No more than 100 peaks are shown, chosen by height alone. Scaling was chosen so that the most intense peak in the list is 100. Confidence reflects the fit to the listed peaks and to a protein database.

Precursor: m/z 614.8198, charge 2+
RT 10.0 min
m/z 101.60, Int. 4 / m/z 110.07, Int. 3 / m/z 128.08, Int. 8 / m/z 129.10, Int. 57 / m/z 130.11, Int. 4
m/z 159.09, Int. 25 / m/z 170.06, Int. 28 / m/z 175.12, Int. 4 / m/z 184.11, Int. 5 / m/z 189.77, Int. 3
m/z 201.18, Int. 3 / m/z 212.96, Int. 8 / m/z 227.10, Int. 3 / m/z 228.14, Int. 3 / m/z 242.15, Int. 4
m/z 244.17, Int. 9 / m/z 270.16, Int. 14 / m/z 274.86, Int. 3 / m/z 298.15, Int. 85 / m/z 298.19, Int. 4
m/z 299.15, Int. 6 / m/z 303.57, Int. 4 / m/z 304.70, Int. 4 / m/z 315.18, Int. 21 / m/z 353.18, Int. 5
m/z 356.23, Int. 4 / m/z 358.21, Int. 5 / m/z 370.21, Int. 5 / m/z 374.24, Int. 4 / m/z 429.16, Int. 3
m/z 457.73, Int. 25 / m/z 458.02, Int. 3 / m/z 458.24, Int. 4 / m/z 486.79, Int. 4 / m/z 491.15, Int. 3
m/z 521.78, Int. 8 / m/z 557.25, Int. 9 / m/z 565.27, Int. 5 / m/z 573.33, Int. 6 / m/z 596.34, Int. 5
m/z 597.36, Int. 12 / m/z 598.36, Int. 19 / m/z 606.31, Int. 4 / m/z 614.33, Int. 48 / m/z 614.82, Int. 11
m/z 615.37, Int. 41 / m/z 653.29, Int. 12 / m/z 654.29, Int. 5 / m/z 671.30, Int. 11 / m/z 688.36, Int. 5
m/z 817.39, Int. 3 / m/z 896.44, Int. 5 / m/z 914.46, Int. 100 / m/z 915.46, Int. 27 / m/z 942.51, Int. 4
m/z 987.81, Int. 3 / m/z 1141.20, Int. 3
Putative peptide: WKPEDSKNPK
P(correct): 0.99
Modified residues: none; Elemental formula: C55H85N15O17; Mass error: +0.2 ppm; Precursor neutral mass: 1227.625 Da; Residues whose order the peaks leave open: S6-K7, P9-K10
Peak annotations: 244.17 y2, 358.21 y3, 573.33 y5, 688.36 y6, 817.39 y7, 914.46 y8, 457.73 y8(2+), 521.78 y9(2+), 315.18 b2, 129.10 y1-H2O, 896.44 y8-H2O, 298.15 b2-NH3, 606.31 precursor-NH3(2+), 614.82 precursor(2+), 227.10 internal PE, 429.16 internal PEDS, 557.25 internal PEDSK, 671.30 internal PEDSKN, 159.09 imm. W, 130.11 y1-H2O 13C, 299.15 b2-NH3 13C, 458.24 y8(2+) 13C, 915.46 y8 13C

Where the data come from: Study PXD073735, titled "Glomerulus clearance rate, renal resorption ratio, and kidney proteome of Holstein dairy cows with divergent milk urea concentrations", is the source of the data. The biological material was derived from Bos taurus. Conditions of this sample: strain: German Holstein; material: kidney cortex and medulla; medium: total mixed ration, 15% crude protein. Digestion protease: trypsin. Spectrometer: Q Exactive HF.